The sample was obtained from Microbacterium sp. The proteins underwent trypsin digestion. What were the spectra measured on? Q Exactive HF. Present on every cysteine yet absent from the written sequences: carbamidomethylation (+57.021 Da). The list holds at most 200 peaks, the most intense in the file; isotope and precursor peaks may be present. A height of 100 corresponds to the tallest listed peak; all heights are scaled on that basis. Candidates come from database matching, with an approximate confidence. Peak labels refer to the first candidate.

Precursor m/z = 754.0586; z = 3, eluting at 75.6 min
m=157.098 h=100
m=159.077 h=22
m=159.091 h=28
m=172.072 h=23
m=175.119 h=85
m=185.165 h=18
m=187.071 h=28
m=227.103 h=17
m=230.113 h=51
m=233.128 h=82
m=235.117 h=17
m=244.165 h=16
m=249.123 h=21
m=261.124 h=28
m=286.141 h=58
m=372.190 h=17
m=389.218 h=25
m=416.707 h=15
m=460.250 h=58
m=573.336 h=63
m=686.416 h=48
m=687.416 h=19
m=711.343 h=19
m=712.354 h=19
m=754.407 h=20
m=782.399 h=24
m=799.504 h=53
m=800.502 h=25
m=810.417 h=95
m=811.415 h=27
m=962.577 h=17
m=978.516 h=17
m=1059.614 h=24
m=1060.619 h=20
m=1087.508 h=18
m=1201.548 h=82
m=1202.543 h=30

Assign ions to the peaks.
389.22 [y3] | 460.25 [y4] | 573.34 [y5] | 686.42 [y6] | 799.50 [y7] | 962.58 [y8] | 1059.61 [y9] | 227.10 [b2] | 711.34 [b6] | 810.42 [b7] | 1201.55 [b10] | 372.19 [y3-NH3] | 233.13 [internal PY-CO] | 261.12 [internal PY] | 687.42 [y6 M+1] | 800.50 [y7 M+1] | 811.42 [b7 M+1] | 1060.62 [y9 M+1] | 1202.54 [b10 M+1]

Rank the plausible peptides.
PERQEAVFEDPYILIANQK - almost certain, 99%

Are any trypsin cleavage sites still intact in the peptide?
Missed cleavage count: 1; located after R3.